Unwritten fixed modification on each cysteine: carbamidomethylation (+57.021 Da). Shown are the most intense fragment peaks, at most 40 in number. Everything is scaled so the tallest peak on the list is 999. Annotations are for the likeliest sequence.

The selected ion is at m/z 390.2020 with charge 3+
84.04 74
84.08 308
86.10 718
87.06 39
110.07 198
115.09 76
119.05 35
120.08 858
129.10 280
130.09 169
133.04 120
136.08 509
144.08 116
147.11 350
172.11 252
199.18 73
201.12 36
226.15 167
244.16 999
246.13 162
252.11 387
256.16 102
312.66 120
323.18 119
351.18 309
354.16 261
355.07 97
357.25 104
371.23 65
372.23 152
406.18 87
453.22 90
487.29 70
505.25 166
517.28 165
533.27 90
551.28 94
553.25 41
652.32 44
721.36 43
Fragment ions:
84.08	K-NH3 immonium
86.10	L/I immonium
87.06	a2
110.07	H immonium
120.08	F immonium
129.10	y1-H2O
130.09	y1-NH3
133.04	C(cam) immonium
147.11	y1
226.15	y2-H2O
244.16	y2
252.11	b3
323.18	a4
351.18	b4
357.25	y3
505.25	b6
517.28	y4
652.32	b7
721.36	y6
Interpretation: GGHVPGFCIPK
Confidence in the match: near certain, 99%
Alternatives: nothing close
Mods: only the fixed ones
Bond coverage: 8 of 10
Neutral mass: 1167.584 Da
Order not shown by the fragments: G1-H3

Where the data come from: The sample was taken from Xenopus tropicalis. Uninjected control and mink1 CRISPR (crispant) embryos were collected at gastrula stages 10, 11.5 and 12 (stage 12 crispants split into phenotypic and normal-looking embryos) for proteomics to find mink1 targets, each sample analysed as an enriched fraction and its flow-through. Sample conditions: material: whole embryo lysate, soluble fraction; genotype: mink1 crispant; treatment: Cas9 with mink1 sgRNA injection; time: stage 11.5. The spectra were recorded on LTQ Orbitrap Elite.